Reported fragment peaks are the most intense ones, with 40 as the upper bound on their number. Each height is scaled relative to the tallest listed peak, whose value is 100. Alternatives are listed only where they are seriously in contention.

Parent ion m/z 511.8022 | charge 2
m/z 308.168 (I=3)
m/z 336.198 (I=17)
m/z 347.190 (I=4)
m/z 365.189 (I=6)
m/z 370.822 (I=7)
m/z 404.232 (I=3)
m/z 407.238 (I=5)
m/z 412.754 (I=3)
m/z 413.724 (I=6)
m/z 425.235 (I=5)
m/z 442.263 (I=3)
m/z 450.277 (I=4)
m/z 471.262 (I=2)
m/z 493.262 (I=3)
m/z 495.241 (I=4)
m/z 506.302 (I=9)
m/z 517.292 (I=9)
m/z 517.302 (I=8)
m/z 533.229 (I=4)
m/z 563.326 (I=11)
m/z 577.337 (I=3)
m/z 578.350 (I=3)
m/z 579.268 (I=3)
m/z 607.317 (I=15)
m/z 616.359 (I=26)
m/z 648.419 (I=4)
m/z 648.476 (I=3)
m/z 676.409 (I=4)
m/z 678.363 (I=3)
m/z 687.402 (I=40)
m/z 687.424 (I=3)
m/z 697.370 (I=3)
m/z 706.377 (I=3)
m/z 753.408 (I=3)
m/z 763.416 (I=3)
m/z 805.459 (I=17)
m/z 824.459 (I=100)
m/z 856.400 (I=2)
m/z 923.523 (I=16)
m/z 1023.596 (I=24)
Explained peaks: y(3) at 347.19; y(5) at 517.30; y(6) at 616.36; y(7) at 687.40; y(8) at 824.46; y(9) at 923.52; b(3) at 336.20; b(4) at 407.24; b(5) at 506.30; b(6) at 563.33; b(7) at 676.41; b(8) at 805.46; y(4)-18 at 442.26; int VHA at 308.17; int HAVG at 365.19
Hits:
1. VVHAVGIEAK (confident, 99%)
Modified residues: none; Chemical formula: C46H79N13O13; Precursor mass error: -2.1 ppm; Cleavages seen: 8 of 9; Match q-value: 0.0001; Protein's organism: Caulobacter vibrioides; Residues the ladder does not order: A9-K10

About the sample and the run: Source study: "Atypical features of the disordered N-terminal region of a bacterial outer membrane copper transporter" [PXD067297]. Sampled organism(s): Caulobacter vibrioides NA1000. Conditions of this sample: strain: NA1000; medium: PYE. Digestion of the proteins employed trypsin. Recorded on timsTOF Pro.